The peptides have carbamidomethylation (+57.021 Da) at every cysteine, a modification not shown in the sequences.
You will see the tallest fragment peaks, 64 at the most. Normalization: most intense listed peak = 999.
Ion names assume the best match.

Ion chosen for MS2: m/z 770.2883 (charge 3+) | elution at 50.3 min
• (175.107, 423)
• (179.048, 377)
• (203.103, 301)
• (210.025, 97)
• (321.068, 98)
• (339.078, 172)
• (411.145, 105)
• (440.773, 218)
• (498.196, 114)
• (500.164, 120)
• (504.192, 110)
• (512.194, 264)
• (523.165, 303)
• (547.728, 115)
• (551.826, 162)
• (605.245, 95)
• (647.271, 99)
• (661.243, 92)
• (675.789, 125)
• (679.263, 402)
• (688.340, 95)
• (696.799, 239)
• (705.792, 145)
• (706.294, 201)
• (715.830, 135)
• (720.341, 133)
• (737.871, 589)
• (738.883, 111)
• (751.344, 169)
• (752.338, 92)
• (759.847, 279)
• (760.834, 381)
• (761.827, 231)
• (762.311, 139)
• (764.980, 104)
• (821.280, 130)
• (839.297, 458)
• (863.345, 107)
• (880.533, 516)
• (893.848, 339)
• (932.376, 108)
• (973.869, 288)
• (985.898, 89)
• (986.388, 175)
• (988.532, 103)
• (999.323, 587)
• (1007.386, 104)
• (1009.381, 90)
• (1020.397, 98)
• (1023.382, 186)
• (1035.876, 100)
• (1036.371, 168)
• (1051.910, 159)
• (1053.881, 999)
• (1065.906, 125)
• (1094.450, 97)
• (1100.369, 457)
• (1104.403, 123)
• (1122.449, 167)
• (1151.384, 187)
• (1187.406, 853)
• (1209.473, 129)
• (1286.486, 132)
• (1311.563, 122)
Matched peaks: y1 = 179.048; y6 = 839.297; y10 = 1286.486; y14²⁺ = 893.848; y16²⁺ = 1053.881; y17²⁺ = 1104.403; b2 = 203.103; b4 = 523.165; b5 = 679.263; b7 = 863.345; b8 = 1023.382; b8²⁺ = 512.194; b15²⁺ = 973.869; b17²⁺ = 1065.906; y6-H2O = 821.280; y6-H2O²⁺ = 411.145; a2 = 175.107
Top hit: TTCCRPSCCISSCCRPSC
Confidence: high
Error: +1.2 ppm | Matched intensity: 36% | Cleavages seen: 9 of 17 | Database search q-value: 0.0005 | Precursor neutral mass: 2307.843 Da | Cleavage: one end was not made by the enzyme

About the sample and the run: The study covers Homo sapiens and Mus musculus. Cleavage enzyme: trypsin. Acquisition instrument: Q Exactive.